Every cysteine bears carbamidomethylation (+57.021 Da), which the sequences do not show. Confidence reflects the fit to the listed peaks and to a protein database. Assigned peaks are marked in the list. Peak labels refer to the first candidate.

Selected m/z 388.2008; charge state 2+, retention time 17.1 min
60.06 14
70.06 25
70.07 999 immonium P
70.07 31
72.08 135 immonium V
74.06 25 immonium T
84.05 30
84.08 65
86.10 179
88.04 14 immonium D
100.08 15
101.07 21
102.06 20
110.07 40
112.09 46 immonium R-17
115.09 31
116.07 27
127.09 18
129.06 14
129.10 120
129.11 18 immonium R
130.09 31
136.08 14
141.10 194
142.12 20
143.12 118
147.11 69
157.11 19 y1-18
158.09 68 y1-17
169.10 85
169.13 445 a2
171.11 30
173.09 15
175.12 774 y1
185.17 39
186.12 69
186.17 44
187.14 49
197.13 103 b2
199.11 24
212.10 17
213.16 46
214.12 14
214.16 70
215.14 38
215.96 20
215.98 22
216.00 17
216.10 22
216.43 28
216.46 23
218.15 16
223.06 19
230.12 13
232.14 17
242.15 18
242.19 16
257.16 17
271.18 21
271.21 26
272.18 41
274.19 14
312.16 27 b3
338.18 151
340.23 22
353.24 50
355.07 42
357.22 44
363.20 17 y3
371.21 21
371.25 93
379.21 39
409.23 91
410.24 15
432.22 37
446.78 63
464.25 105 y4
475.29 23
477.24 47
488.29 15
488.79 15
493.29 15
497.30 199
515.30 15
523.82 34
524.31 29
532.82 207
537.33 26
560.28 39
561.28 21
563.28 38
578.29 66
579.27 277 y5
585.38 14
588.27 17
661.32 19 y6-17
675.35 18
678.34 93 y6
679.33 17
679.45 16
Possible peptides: {"PVDTTSR": "fairly high, 95%"}
Modified residues: none
Molecular formula: C31H54N10O13
Precursor mass error: -0.2 ppm
Matched intensity: 47%
Cleavages seen: 5 of 6
Species: Ectocarpus siliculosus
Specificity: one end was not made by the enzyme
Residues whose order the peaks leave open: T5-S6

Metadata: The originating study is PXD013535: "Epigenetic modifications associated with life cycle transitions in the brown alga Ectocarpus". Species sampled: Ectocarpus siliculosus. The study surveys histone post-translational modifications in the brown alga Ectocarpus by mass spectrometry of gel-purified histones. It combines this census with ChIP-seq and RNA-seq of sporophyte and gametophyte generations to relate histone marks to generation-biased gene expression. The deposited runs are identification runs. Experimental condition: strain: Ec32; material: histones from isolated nuclei; extract: acid-extracted histones, SDS-PAGE gel band, protease digest. Proteolysis was carried out with trypsin. Instrument used: Q Exactive HF-X. Fragmentation used: HCD.